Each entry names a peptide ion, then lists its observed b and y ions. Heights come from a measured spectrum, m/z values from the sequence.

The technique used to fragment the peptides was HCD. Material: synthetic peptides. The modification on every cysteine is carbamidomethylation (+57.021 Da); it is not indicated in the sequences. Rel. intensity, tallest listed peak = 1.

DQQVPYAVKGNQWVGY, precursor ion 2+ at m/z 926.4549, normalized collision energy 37
1381.690  0.03 = y12
1328.659  0.01 = b12
1284.637  0.01 = y11
1200.601  0.02 = b11
1121.574  0.01 = y10
1050.537  0.01 = y9
951.468  0.06 = y8
901.441  0.01 = b8
802.373  0.01 = b7
691.349  0.01 = y12^2
524.250  0.01 = y4
471.220  0.11 = b4
372.151  0.84 = b3
338.171  0.03 = y3
244.093  1.00 = b2
239.103  0.06 = y2
182.081  0.06 = y1

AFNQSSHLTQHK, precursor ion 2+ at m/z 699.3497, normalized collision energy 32
1179.587  0.61 = y10
1114.528  0.57 = b10
1065.544  0.23 = y9
937.485  0.89 = y8
850.453  0.34 = y7
772.337  0.26 = b7
763.421  0.23 = y6
663.831  0.25 = y11^2
626.362  0.23 = y5
590.297  1.00 = y10^2
513.278  0.35 = y4
333.156  0.26 = b3
284.172  0.63 = y2
219.113  0.59 = b2
147.113  0.13 = y1

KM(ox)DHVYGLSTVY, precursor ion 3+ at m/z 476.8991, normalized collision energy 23
1148.541  0.02 = b10
1047.493  0.01 = b9
960.461  0.02 = b8
847.377  0.01 = b7
790.355  0.01 = b6
627.292  0.02 = b5
582.313  0.14 = y5
577.280  0.01 = y10^2
574.774  0.21 = b10^2
528.224  0.01 = b4
524.250  0.06 = b9^2
480.734  0.13 = b8^2
424.192  0.02 = b7^2
395.681  0.01 = b6^2
281.150  0.05 = y2
276.138  0.01 = b2
182.081  1.00 = y1

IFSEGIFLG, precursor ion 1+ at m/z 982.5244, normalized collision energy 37
647.340  0.05 = b6
534.256  0.36 = b5
477.234  0.05 = b4
348.192  0.17 = b3
336.192  0.04 = y3
261.160  1.00 = b2
189.123  0.10 = y2

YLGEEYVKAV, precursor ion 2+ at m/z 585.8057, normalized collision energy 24
1053.525  0.06 = b9
1007.541  0.09 = y9
982.488  0.05 = b8
894.457  1.00 = y8
854.393  0.10 = b7
837.435  0.05 = y7
755.325  0.04 = b6
708.393  0.13 = y6
592.261  0.04 = b5
579.350  0.09 = y5
527.266  0.13 = b9^2
504.274  0.06 = y9^2
491.748  0.02 = b8^2
463.219  0.07 = b4
447.732  0.01 = y8^2
416.287  0.06 = y4
334.176  0.06 = b3
317.218  0.21 = y3
277.155  0.51 = b2
189.123  0.11 = y2
118.086  0.04 = y1

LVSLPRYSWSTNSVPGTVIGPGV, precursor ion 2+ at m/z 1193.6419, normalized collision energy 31
1590.828  0.64 = b14
1491.759  0.08 = b13
1404.727  0.02 = b12
1102.604  0.06 = b9
916.525  0.03 = b8
895.525  0.02 = y10
796.456  1.00 = y9
746.383  0.03 = b13^2
666.430  0.02 = b6
541.334  0.06 = y6
442.266  0.30 = y5
329.182  0.58 = y4
300.192  0.02 = b3
272.160  0.67 = y3
213.160  0.05 = b2
175.108  0.01 = y2

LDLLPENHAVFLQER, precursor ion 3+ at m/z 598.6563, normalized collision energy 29
1339.675  0.02 = y11
1113.580  0.01 = y9
999.537  0.01 = y8
862.478  0.05 = y7
840.939  0.09 = y14^2
791.441  0.05 = y6
783.425  0.11 = y13^2
726.883  0.17 = y12^2
692.373  0.06 = y5
670.341  1.00 = y11^2
621.815  0.03 = y10^2
557.294  0.05 = y9^2
545.304  0.02 = y4
500.272  0.02 = y8^2
455.286  0.02 = b4
432.220  0.02 = y3
342.202  0.25 = b3
304.162  0.01 = y2
229.118  0.18 = b2
175.119  0.03 = y1

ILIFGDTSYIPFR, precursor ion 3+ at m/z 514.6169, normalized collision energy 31
1202.584  0.14 = y10
1055.516  0.35 = y9
1010.519  0.01 = b9
998.494  0.07 = y8
883.467  0.14 = y7
847.456  0.22 = b8
782.420  0.05 = y6
695.388  0.03 = y5
659.376  0.02 = b6
601.796  0.02 = y10^2
532.324  0.19 = y4
419.240  1.00 = y3
340.259  0.05 = b3
322.187  0.04 = y2
227.175  0.61 = b2
210.124  0.10 = y3^2
175.119  0.14 = y1

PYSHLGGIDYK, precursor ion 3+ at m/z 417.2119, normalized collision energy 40
825.425  0.03 = b8
765.414  0.10 = y7
712.341  0.07 = b7
652.330  0.26 = y6
598.298  0.03 = b5
595.309  0.05 = y5
485.214  0.21 = b4
451.740  0.06 = y8^2
425.203  0.22 = y3
356.674  0.10 = b7^2
348.155  0.15 = b3
328.164  0.07 = b6^2
310.176  1.00 = y2
299.653  0.03 = b5^2
261.123  0.16 = b2
243.111  0.13 = b4^2
147.113  1.00 = y1